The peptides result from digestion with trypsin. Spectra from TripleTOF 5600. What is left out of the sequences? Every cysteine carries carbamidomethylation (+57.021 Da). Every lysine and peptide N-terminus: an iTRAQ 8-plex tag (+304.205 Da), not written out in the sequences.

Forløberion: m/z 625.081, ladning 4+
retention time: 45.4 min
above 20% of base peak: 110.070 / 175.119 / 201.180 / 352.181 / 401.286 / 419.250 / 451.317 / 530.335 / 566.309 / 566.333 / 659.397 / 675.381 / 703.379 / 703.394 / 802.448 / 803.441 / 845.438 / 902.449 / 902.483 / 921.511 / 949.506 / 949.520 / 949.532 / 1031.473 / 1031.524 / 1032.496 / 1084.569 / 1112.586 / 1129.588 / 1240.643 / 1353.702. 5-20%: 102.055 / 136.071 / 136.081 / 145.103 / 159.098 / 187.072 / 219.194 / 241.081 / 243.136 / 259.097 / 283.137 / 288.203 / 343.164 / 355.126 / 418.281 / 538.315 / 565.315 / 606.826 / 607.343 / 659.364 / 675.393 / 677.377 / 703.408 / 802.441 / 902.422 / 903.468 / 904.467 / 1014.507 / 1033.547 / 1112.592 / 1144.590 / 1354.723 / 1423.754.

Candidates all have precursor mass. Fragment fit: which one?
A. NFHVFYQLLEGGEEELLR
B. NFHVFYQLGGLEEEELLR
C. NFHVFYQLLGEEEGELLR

Option A: NFHVFYQLLEGGEEELLR. Match counts for b and y ions: 17 for A, 15 for B and 15 for C.

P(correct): 0.99
Fragment matches: 1240.643 is b7, 802.448 is b4, 703.379 is b3, 419.250 is b1, 110.070 is Imm-H, 902.449 is y8, 175.119 is y1, 1112.586 is b6, 566.333 is b2, 530.335 is y4, 1031.524 is y17-NH3(2+), 845.438 is y7, 1353.702 is b8, 401.286 is y3, 949.520 is b5, 677.377 is b8(2+), 659.364 is y5, 288.203 is y2, 102.055 is Imm-E, 187.072 is internal-EG, 243.136 is internal-LE, 675.393 is a3, 1144.590 is y10